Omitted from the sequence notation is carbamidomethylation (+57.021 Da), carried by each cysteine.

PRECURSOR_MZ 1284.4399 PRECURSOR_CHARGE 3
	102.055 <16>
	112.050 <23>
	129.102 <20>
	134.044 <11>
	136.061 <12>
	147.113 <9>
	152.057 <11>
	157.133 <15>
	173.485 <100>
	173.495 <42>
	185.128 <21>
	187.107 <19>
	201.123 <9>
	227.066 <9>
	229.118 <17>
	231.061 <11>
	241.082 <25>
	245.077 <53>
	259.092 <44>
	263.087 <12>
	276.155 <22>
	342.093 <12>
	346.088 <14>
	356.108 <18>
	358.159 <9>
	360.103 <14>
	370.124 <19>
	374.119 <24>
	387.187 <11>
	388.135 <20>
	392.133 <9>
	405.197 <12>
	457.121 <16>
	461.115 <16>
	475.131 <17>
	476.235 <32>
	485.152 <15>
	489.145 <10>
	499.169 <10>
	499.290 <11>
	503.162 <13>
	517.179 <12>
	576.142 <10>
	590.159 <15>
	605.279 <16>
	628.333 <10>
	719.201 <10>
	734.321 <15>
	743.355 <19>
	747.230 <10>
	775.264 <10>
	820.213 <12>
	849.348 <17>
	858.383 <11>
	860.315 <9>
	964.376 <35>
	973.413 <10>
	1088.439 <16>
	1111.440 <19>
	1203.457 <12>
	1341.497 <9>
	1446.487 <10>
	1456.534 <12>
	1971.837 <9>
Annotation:
147.113 → y1 +K
276.155 → y2 +E
405.197 → y3 +E
476.235 → y4 +A
605.279 → y5 +E
734.321 → y6 +E
849.348 → y7 +D
964.376 → y8 +D
1111.440 → y9 +F
1341.497 → y11 +DD
1456.534 → y12 +D
499.290 → b5
628.333 → b6 +E
743.355 → b7 +D
858.383 → b8 +D
973.413 → b9 +D
1088.439 → b10 +D
1203.457 → b11 +D
129.102 → y1-H2O
387.187 → y3-H2O
342.093 → int. DED-H2O
346.088 → int. DDD
356.108 → int. DEE-H2O
360.103 → int. DED
374.119 → int. DEE
461.115 → int. DDDD
475.131 → int. DEDD
489.145 → int. DDEE
102.055 → immonium E
Potential peptides:
1. KLAADEDDDDDDEEDDDEDDDDDDFDDEEAEEK [0.99]
Observed mass: 3850.298 Da

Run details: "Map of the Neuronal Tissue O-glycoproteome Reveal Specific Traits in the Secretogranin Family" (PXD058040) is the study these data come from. Origin (species): Homo sapiens. Recorded for this sample: strain: SH-SY5Y; material: conditioned culture medium (secretome); genotype: wild type; medium: serum-free RPMI. The protein sample was treated with trypsin for digestion. The mass spectrometer used was Orbitrap Fusion, with HCD as the fragmentation method.